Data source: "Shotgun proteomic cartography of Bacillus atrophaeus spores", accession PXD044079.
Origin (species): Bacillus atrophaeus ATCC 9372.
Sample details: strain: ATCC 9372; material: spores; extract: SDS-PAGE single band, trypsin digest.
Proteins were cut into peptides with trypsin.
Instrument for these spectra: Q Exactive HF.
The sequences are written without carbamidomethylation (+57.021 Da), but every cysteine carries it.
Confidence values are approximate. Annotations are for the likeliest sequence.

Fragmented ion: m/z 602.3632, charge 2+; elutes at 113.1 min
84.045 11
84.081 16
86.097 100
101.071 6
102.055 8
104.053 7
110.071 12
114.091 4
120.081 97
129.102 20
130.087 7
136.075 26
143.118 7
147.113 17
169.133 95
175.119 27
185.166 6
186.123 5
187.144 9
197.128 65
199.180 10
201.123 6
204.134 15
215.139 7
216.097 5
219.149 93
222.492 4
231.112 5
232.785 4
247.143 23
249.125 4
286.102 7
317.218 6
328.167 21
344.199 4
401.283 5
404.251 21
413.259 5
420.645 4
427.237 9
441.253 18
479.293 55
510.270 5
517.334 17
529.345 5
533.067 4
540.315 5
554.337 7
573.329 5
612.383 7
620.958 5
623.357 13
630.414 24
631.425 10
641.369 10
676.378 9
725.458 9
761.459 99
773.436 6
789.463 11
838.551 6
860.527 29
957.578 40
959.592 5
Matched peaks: 147.11 y1; 204.13 y2; 317.22 y3; 404.25 y4; 517.33 y5; 630.41 y6; 761.46 y7; 860.53 y8; 957.58 y9; 479.29 y9++; 247.14 b2; 344.20 b3; 129.10 y1-H2O; 130.09 y1-NH3; 186.12 y2-H2O; 219.15 a2; 169.13 internal-VP-CO; 197.13 internal-VP; 201.12 internal-IS; 328.17 internal-PVM; 427.24 internal-VPVM; 441.25 internal-PVML; 554.34 internal-PVMLI; 641.37 internal-PVMLIS; 84.08 imm K-NH3; 86.10 imm L/I; 104.05 imm M; 120.08 imm F
Leading candidate: FVPVMLISIGK
Estimated confidence: 0.99
Elemental formula: C58H98N12O13S; Precursor error: +1.8 ppm; Share of listed intensity explained: 77%; Bonds covered: 9 of 10; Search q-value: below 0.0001; From protein: Oxidoreductase (BATR1942_08465, A0ABN3ZAU4); Residues: 172-182; Neutral mass: 1202.712 Da; Residues whose order the peaks leave open: F1-V2